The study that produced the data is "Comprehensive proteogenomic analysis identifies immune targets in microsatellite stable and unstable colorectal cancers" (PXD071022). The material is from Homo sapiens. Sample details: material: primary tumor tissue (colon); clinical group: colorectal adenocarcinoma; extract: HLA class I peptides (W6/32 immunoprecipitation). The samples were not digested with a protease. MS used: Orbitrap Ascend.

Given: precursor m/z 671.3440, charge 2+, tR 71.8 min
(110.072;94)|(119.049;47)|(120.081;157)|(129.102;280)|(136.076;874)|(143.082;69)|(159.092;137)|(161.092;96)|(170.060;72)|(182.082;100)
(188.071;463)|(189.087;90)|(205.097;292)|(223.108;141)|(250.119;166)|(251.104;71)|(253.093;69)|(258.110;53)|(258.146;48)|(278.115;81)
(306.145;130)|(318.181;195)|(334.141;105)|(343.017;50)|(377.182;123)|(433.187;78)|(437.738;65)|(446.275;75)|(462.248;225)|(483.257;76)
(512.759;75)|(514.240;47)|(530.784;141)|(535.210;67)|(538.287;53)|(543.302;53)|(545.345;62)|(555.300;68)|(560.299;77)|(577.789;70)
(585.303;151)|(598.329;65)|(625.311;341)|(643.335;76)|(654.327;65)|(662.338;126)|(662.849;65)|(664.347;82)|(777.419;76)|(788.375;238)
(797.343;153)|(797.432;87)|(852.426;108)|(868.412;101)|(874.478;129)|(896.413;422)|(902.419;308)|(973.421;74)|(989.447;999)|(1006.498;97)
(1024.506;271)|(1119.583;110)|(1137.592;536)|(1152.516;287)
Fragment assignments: 205.097 y1 | 318.181 y2 | 446.275 y3 | 545.345 y4 | 797.432 y6 | 585.303 y10++ | 797.343 b8 | 896.413 b9 | 1024.506 b10 | 512.759 b10++ | 1137.592 b11 | 1006.498 b10-H2O | 1119.583 b11-H2O | 560.299 b11-H2O++ | 868.412 a9 | 662.338 prec-H2O++ | 258.146 int(SGL) | 110.072 Imm-H | 159.092 Imm-W
Top candidate: ATSGLDHDVKIW
How sure: 99%
Other contenders: nothing close
Modifications: none | Elemental formula: C60H92N16O19 | Mass error: +0.7 ppm | Intensity explained: 30% | Bond coverage: 6 of 11 | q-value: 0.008
Probably mixed in: TSYSNYYRTW, charge 2, m/z 670.80; its peaks: 189.087 b2 | 306.145 y2 | 462.248 y3 | 625.311 y4 | 788.375 y5 | 902.419 y6 | 989.447 y7 | 1152.516 y8